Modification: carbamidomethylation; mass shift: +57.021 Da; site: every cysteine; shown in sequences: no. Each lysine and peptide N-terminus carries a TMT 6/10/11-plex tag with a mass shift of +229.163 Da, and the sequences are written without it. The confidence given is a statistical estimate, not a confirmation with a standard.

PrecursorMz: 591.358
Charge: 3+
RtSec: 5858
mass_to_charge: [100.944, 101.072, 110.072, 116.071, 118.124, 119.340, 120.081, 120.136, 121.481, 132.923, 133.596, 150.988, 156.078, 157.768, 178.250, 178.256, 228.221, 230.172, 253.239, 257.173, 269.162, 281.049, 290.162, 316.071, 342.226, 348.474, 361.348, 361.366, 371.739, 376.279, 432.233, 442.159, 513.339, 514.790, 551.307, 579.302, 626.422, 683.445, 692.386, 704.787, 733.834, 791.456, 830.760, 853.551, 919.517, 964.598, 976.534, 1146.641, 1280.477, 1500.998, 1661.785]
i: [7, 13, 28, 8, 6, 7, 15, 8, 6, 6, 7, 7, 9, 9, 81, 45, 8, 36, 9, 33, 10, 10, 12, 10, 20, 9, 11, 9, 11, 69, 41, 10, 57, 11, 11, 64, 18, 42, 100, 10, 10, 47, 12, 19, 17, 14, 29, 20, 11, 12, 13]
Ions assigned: 376.279 [y1 +K]; 513.339 [y2 +H]; 257.173 [y2 2+]; 626.422 [y3 +L]; 683.445 [y4 +G]; 342.226 [y4 2+]; 853.551 [y6 +GL]; 432.233 [b2 +SD]; 579.302 [b3 +F]; 692.386 [b4 +L]; 791.456 [b5 +V]; 919.517 [b6 +Q]; 976.534 [b7 +G]; 1146.641 [b9 +LG]; 551.307 [a3]; 101.072 [immonium Q]; 110.072 [immonium H]; 120.081 [immonium F]; 230.172 [whole tag]
Proposed sequence: SDFLVQGLGLHK (confidence 0.99)
Mods: only the fixed ones
Molecular formula: C76[13C]8H136N18[15N]2O21
Theoretical neutral mass: 1771.0398 Da
Share of listed intensity explained: 62%
Backbone bonds with an ion: 10 of 11
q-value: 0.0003
Protein's organism: Desulfitobacterium hafniense
Measured neutral mass: 1771.052 Da
Specificity: one end was not made by the enzyme
Stretches of unproven order: S1-D2

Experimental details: The sample was taken from Desulfitobacterium hafniense DCB-2. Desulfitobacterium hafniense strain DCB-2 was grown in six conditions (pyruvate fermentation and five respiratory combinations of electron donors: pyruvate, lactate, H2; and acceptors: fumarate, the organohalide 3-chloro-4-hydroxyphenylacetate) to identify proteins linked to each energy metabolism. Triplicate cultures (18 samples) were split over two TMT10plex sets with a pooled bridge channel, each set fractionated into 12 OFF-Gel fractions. Sample details: strain: DCB-2; material: cells; extract: OFF-Gel peptide fraction; fraction: 10. The proteins had been digested by trypsin. Instrument and fragmentation method: Orbitrap Fusion Lumos, HCD.